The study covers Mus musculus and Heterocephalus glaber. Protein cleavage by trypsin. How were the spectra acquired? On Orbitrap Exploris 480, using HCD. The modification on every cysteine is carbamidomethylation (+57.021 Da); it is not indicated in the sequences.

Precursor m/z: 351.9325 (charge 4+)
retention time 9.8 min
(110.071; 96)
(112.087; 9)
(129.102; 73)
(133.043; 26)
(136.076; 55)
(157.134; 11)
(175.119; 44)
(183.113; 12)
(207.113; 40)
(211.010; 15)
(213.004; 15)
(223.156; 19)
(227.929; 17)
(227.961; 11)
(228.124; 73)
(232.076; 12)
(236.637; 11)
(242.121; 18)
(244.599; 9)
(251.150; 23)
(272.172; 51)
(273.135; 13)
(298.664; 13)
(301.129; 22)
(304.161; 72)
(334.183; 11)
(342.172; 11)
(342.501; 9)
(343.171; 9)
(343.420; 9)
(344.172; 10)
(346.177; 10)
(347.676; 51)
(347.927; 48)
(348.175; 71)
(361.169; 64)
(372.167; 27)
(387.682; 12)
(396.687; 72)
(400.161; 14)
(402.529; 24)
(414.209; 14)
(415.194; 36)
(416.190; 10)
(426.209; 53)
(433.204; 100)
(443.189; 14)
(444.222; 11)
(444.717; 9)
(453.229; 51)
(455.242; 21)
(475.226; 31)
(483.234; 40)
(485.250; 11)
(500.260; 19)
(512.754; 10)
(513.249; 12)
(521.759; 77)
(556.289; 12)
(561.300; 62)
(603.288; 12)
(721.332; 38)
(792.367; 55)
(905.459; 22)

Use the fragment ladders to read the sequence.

The neutral mass of the precursor (m/z 351.9325, 4+) is 1403.701 Da.

y series, reading in from the C-terminus, initial value water plus a proton (19.018):
y1 175.119: +156.101 = R
y2 304.161: +129.042 = E
y3 433.204: +129.043 = E
y4 561.300: +128.096 = K
y5 721.332: +160.032 = C(+57.02)
y6 792.367: +71.035 = A
y7 905.459: +113.092 = L/I
Step from the last y ion to MH+: 499.25 = a stretch of undetermined residues

So far the sequence reads <499.25>LACKEER, with masses in place of the unread parts. Mass does not tell L from I, so L stands for either.

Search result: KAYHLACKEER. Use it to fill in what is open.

- KAYH: calculated 499.254, observed 499.25
The whole peptide comes to 1403.698 Da, against 1403.701 measured.

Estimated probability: 99%
Assignments: y3 = 433.20, imm H = 110.07, y8^2 = 521.76, y2 = 304.16, y6^2 = 396.69, y8^3 = 348.18, y5^2 = 361.17, y4 = 561.30, imm Y = 136.08, y6 = 792.37, y10^3 = 426.21, y7^2 = 453.23, parent-NH3^4 = 347.68, parent-NH3^4 13C = 347.93, y1 = 175.12, b4-NH3 = 483.23, y5 = 721.33, y3-H2O = 415.19, AYH internal = 372.17, imm C(cam) = 133.04, y9^3 = 402.53, HL internal = 251.15, YH internal = 301.13, y7 = 905.46, HL-CO internal = 223.16, b4 = 500.26, b4-NH3^2 = 242.12, YH-CO internal = 273.14, b5-NH3^2 = 298.66, y8-NH3^2 = 513.25, y6-H2O^2 = 387.68, b2-NH3 = 183.11, AC internal = 232.08, y9^2 = 603.29, AYHL internal = 485.25, b6-NH3^2 = 334.18, y7-H2O^2 = 444.22, y8-H2O^2 = 512.75, b3-NH3 = 346.18, imm R-NH3 = 112.09, y7-NH3^2 = 444.72